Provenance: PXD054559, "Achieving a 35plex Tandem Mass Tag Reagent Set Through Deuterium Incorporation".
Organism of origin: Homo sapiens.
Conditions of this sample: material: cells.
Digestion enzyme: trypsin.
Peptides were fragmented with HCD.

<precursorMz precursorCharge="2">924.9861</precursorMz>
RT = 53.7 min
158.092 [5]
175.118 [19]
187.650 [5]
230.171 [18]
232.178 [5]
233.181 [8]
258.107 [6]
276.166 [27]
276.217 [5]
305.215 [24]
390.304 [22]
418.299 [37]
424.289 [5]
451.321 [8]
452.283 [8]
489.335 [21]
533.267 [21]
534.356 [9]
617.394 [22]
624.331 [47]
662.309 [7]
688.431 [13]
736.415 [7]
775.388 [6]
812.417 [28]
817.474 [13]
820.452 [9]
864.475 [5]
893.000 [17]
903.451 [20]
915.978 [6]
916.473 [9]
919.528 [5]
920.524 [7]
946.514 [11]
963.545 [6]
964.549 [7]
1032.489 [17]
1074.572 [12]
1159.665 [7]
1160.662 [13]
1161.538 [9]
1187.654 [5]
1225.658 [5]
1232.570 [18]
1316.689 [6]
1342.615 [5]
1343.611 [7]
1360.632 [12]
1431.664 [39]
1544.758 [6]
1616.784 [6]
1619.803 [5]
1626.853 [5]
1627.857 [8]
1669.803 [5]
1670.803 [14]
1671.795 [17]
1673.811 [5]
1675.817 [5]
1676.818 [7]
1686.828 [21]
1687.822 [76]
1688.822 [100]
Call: (tmtpro)-LAQAEEQLEQETR
Confidence: very strong
PTMs: a TMTpro tag on the N-terminus
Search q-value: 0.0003
Protein: Myosin-14 (MYH14, Q7Z406)
Protein positions: 1840-1852
Stretches of unproven order: Q10-E11
Assignments:
mz,ion
158.09,y1-17
175.12,y1
258.11,int(EQ)
276.17,y2
305.22,whole tag
390.30,a1
418.30,b1
489.34,b2
533.27,y4
617.39,b3
662.31,y5
688.43,b4
775.39,y6
817.47,b5
903.45,y7
915.98,parent-18(2+)
916.47,parent-17(2+)
946.51,b6
1032.49,y8
1074.57,b7
1159.67,a8
1161.54,y9
1187.65,b8
1232.57,y10
1316.69,b9
1342.62,y11-18
1343.61,y11-17
1360.63,y11
1431.66,y12